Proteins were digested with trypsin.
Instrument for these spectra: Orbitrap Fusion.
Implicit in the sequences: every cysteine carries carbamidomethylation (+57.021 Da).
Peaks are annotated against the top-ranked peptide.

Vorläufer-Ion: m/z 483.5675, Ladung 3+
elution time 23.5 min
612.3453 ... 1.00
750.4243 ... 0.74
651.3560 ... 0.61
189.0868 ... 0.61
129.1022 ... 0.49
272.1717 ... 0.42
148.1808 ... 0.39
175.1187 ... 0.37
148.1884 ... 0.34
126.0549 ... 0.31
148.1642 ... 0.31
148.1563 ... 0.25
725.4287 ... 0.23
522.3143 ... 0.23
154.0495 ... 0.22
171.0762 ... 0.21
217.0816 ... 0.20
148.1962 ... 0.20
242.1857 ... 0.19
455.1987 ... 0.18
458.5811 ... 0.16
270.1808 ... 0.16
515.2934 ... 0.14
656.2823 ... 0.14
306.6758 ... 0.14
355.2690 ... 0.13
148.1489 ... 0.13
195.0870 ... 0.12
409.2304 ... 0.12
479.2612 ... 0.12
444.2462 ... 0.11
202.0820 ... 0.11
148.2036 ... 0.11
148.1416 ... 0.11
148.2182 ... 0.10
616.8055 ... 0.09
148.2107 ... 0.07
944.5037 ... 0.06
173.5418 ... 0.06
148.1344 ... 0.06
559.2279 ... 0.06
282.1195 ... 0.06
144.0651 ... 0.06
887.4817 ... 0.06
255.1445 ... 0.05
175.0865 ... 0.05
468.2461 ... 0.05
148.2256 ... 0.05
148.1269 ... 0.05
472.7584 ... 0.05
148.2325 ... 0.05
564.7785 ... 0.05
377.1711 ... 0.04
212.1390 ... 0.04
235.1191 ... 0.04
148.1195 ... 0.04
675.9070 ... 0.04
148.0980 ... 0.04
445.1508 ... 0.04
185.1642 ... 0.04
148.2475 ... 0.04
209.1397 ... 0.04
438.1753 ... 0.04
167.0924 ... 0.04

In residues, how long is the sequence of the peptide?
13 residues.

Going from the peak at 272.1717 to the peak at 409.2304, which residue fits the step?
Taking the difference yields 137.0587, in agreement with histidine (H), residue mass 137.0589.

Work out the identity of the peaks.
y1 +R (175.1187), y2 +P (272.1717), y3 +H (409.2304), y4 +L (522.3143), y5 +E (651.3560), y6 +V (750.4243), y7 +H (887.4817), y7++ (444.2462), y8 +G (944.5037), y8++ (472.7584), y11++ +SNS (616.8055), b2 +SE (217.0816), y2-NH3 (255.1445), y10-NH3++ (564.7785), a2 (189.0868), int SGH (282.1195), int HVEL (479.2612)

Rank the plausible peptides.
- SESNSGHVELHPR	0.99

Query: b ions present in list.
b2.